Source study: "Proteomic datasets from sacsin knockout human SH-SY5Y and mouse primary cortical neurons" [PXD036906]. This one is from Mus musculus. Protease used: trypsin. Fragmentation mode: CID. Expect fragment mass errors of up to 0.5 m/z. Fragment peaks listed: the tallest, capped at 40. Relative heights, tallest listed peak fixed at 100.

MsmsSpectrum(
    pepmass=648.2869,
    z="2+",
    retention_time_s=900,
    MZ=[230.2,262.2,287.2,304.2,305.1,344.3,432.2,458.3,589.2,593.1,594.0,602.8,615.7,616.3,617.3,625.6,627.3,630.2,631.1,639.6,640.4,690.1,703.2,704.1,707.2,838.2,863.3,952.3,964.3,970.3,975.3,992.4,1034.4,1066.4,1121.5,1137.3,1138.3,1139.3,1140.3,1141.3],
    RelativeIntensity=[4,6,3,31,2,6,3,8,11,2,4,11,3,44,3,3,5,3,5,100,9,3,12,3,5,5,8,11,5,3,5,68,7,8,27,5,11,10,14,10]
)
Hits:
* (+229.16)-NNMNC(+57.02)EER | 0.99
Mods: a TMT 6/10/11-plex tag on the N-terminus and carbamidomethylation on C5 | Elemental formula: C46[13C]4H83N16[15N]O19S2 | Precursor error: -0.4 ppm | Matched intensity: 63% | Precursor neutral mass: 1294.559 Da | Residues whose order the peaks leave open: none
Assignments: y2 304.2; y4 593.1; y5 707.2; y6 838.2; y7 952.3; b1 344.3; b2 458.3; b3 589.2; b4 703.2; b5 863.3; b6 992.4; b7 1121.5; y2-NH3 287.2; y5-NH3 690.1; b6-NH3 975.3; precursor-H2O++ 639.6; b4 13C 704.1